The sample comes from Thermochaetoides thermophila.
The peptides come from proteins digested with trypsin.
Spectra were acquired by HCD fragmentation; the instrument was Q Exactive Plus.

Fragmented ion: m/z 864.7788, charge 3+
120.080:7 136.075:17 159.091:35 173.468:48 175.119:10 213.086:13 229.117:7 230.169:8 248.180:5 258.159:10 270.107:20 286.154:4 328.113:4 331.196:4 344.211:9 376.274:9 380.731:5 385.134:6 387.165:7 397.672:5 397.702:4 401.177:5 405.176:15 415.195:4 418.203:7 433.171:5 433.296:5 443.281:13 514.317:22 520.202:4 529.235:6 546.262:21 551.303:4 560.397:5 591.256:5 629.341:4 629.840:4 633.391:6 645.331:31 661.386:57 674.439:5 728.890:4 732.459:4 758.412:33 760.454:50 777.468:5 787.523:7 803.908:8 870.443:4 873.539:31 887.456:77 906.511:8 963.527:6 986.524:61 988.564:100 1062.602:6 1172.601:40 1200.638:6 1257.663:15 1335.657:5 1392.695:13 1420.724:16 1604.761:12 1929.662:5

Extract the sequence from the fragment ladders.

The uncharged mass of the precursor at m/z 864.7788 (3+) is 2591.315 Da.

y series, read from the C-terminus, starting from water plus a proton (19.018):
y1 175.119: +156.101 = R
y3 418.203: +243.084 = a gap (could be D + Q, or E + N, or G + W, in either order)
y4 546.262: +128.059 = Q
y5 645.331: +99.069 = V
y6 758.412: +113.081 = L/I
y7 887.456: +129.044 = E
y8 986.524: +99.068 = V
y9 1172.601: +186.077 = W
y10 1335.657: +163.056 = Y
y11 1392.695: +57.038 = G
y13 1604.761: +212.066 = a gap (could be D + P, in either order)
Spacing between the final y ion and MH+: 987.56 = an unassigned stretch

b series (read from the N-terminus; start 1.007, a proton):
b1 344.211: +343.204 = N with the terminal +229.16
b2 443.281: +99.070 = V
b3 514.317: +71.036 = A
b4 661.386: +147.069 = F
b5 760.454: +99.068 = V
b6 873.539: +113.085 = L/I
b7 988.564: +115.025 = D
b9 1200.638: +212.074 = a gap (could be D + P, in either order)
b10 1257.663: +57.025 = G
b11 1420.724: +163.061 = Y

That gives (tmt)-NVAFVLD<gap 212.074>GYWVELVQ<gap 243.084>R; these steps do not settle the rest. Each L may be isoleucine.

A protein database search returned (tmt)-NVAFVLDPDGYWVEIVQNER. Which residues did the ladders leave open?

212.074: PD, 212.080 by calculation
243.084: NE, 243.086 by calculation
Peptide mass: 2591.322 Da (calculated).

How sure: very high, 99%
Ions assigned: 120.08 -> imm. F; 136.08 -> imm. Y; 159.09 -> imm. W; 175.12 -> y1; 213.09 -> int DP; 229.12 -> int LD; 230.17 -> cleaved tag; 270.11 -> int PDG; 286.15 -> y2-H2O; 328.11 -> int DPD; 344.21 -> b1; 385.13 -> int DPDG; 401.18 -> y3-NH3; 415.20 -> int WVE; 418.20 -> y3; 433.17 -> int PDGY; 443.28 -> b2; 514.32 -> b3; 529.24 -> y4-NH3; 546.26 -> y4; 633.39 -> a4; 645.33 -> y5; 661.39 -> b4; 732.46 -> a5; 758.41 -> y6; 760.45 -> b5; 873.54 -> b6; 887.46 -> y7; 986.52 -> y8; 988.56 -> b7; 1172.60 -> y9; 1200.64 -> b9; 1257.66 -> b10; 1335.66 -> y10; 1392.70 -> y11; 1420.72 -> b11; 1604.76 -> y13